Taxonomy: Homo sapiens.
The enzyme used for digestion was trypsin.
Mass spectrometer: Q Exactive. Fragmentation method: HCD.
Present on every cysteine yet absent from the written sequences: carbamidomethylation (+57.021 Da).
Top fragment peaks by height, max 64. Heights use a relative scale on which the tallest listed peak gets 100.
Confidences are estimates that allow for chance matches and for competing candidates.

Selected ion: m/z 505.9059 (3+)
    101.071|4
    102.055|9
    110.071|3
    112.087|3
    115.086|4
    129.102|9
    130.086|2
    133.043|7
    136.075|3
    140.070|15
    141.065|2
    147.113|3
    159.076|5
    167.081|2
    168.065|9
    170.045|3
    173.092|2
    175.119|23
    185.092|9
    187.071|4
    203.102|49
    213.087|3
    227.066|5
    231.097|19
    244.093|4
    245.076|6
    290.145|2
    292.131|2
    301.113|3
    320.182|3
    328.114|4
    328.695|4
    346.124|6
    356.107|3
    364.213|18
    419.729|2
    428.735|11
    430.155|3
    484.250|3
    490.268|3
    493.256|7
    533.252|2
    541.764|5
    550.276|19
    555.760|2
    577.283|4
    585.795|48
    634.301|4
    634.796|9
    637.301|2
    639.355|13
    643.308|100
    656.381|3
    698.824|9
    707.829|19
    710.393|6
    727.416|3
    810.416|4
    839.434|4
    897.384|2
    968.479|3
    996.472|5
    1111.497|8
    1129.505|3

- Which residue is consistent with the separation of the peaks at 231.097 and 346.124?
  Taking the difference yields 115.027, in agreement with aspartate (D), residue mass 115.027.

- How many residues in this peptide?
  It has 13 residues.

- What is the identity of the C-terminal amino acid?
  Arginine, written R.

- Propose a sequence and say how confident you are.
  * TEDANEEAPLRDR (prob. 0.99)

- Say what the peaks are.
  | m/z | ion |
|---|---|
| 175.12 | y1 |
| 290.15 | y2 |
| 656.38 | y5 |
| 328.70 | y5²⁺ |
| 727.42 | y6 |
| 364.21 | y6²⁺ |
| 428.74 | y7²⁺ |
| 493.26 | y8²⁺ |
| 550.28 | y9²⁺ |
| 585.80 | y10²⁺ |
| 643.31 | y11²⁺ |
| 707.83 | y12²⁺ |
| 231.10 | b2 |
| 346.12 | b3 |
| 639.36 | y5-NH3 |
| 320.18 | y5-NH3²⁺ |
| 710.39 | y6-NH3 |
| 839.43 | y7-NH3 |
| 419.73 | y7-H2O²⁺ |
| 968.48 | y8-NH3 |
| 484.25 | y8-H2O²⁺ |
| 541.76 | y9-NH3²⁺ |
| 577.28 | y10-NH3²⁺ |
| 634.30 | y11-H2O²⁺ |
| 634.80 | y11-NH3²⁺ |
| 698.82 | y12-H2O²⁺ |
| 213.09 | b2-H2O |
| 328.11 | b3-H2O |
| 203.10 | a2 |
| 159.08 | internal DA-CO |
| 187.07 | internal DA |
| 227.07 | internal ED-H2O |
| 244.09 | internal NE |
| 245.08 | internal ED |
| 301.11 | internal DAN |
| 430.16 | internal EDAN |
| 102.06 | imm. E |
| 112.09 | imm. R-NH3 |

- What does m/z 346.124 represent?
  The ion b3 accounts for m/z 346.124: the first 3 residues (TED), charge 1+.